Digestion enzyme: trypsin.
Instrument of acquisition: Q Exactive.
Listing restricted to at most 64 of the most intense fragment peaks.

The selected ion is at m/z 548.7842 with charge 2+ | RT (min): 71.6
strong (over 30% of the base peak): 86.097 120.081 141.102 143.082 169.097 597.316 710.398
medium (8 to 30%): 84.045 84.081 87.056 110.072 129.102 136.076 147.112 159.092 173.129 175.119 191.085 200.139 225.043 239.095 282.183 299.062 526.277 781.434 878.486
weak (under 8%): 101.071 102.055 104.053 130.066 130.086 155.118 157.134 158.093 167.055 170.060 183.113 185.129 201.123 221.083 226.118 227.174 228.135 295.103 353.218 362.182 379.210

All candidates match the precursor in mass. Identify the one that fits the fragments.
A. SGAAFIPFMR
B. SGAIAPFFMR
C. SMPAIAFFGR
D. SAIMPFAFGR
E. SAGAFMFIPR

C. b and y ions that find a matching peak: 1 for A, 1 for B, 7 for C, 3 for D and 1 for E.

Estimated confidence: 0.99
Annotated peaks: 86.097 L/I immonium | 104.053 M immonium | 120.081 F immonium | 141.102 int(PA-CO) | 157.134 int(AI-CO) | 158.093 y1-NH3 | 169.097 int(PA) | 175.119 y1 | 185.129 int(AI) | 191.085 a2 | 282.183 int(PAI) | 353.218 int(PAIA) | 362.182 y3-NH3 | 379.210 y3 | 526.277 y4 | 597.316 y5 | 710.398 y6 | 781.434 y7 | 878.486 y8